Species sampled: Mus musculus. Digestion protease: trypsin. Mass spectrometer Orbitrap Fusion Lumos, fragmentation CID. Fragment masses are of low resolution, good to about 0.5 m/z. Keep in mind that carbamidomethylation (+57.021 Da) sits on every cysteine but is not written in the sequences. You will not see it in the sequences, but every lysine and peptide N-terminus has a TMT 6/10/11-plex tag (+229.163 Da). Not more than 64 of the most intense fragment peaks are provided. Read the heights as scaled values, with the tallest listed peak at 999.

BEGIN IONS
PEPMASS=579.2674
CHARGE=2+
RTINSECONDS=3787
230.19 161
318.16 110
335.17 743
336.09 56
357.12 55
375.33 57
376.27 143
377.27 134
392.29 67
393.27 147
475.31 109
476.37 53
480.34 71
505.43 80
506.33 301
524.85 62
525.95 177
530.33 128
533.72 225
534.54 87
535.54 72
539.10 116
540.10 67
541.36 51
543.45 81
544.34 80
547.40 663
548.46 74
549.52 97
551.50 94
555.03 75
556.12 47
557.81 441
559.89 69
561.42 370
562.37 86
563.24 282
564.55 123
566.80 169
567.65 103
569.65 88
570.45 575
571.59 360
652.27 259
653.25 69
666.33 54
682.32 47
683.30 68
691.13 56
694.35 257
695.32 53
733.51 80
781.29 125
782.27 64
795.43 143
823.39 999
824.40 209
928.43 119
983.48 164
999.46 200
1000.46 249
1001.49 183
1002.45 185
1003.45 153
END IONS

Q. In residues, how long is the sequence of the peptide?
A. A total of 7 residues.

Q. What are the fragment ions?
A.
y2+ +CR: 335.17
y5+ +GME: 652.27
y6+ +E: 781.29
b1+ +F: 377.27
b2+ +E: 506.33
b3+ +G: 563.24
b4+ +M: 694.35
b5+ +E: 823.39
b6+ +C: 983.48
y2-NH3+: 318.16
a4+: 666.33
a5+: 795.43
parent-H2O++: 570.45
y5+ isotope: 653.25
b4+ isotope: 695.32
y6+ isotope: 782.27
b5+ isotope: 824.40

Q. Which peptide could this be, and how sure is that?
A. FEGMECR
Confidence in the match: 0.99

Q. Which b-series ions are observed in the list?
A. b1, b2, b3, b4, b5 and b6.

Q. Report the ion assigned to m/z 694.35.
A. That's b4+ at m/z 694.35, in other words the first 4 residues (FEGM), charge 1+.

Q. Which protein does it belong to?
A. Dihydropyrimidinase-related protein 2 (Dpysl2, O08553), residues 434 to 440.

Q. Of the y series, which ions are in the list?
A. y2, y5 and y6.